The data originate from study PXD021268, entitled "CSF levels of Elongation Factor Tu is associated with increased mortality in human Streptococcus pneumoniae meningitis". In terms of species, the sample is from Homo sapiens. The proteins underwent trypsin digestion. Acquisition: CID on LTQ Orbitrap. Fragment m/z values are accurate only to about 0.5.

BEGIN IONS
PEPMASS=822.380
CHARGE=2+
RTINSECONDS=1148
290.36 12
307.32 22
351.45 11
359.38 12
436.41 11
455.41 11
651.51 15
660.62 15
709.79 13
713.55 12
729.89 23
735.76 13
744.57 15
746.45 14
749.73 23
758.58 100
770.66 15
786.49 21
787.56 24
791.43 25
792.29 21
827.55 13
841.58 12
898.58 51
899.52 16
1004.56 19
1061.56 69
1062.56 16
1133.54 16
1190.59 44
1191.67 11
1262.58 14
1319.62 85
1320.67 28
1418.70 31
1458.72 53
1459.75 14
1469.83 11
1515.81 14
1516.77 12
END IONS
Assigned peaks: -
Sequence: none found
Precursor neutral mass: 1642.745 Da